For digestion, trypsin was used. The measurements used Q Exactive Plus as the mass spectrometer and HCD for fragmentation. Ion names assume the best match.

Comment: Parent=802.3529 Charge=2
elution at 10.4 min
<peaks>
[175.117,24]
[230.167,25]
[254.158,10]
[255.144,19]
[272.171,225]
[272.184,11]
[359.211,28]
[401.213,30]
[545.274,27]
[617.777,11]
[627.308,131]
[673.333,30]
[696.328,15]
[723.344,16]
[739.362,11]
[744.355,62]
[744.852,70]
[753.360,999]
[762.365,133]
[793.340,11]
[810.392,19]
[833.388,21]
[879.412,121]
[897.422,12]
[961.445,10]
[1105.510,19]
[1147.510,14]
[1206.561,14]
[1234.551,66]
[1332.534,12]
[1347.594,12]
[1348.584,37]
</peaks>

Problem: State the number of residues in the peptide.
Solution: It contains 11 residues.

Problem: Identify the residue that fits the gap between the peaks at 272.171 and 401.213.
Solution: The spacing comes out at 129.042. That corresponds to glutamate (E), residue mass 129.043.

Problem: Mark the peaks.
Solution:
* 175.117 = y1
* 272.171 = y2
* 401.213 = y3
* 627.308 = y5
* 359.211 = b1
* 545.274 = b3
* 673.333 = b4
* 810.392 = b5
* 1332.534 = b9
* 254.158 = y2-H2O
* 255.144 = y2-NH3
* 696.328 = y6-H3PO4
* 833.388 = y7-H3PO4
* 961.445 = y8-H3PO4
* 1147.510 = y10-H3PO4
* 879.412 = b6-H3PO4
* 1105.510 = b8-H3PO4
* 1234.551 = b9-H3PO4
* 617.777 = b9-H3PO4^2+
* 753.360 = parent-H3PO4^2+
* 793.340 = parent-H2O^2+
* 230.167 = intact tag

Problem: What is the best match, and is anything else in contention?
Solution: [+229.1629]-EGEQHS[+79.9663]PEEPR
Certainty: 99%
Close rivals: none in contention

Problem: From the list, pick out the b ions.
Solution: b1, b3, b4, b5 and b9.

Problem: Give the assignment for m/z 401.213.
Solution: m/z 401.213 is y3: the last 3 residues (EPR), charge 1+.

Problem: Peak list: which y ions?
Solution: y1, y2, y3 and y5.

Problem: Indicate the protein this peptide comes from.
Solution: Protein capicua homolog (cicb, A0A8M2BKS3), residues 2612 to 2622.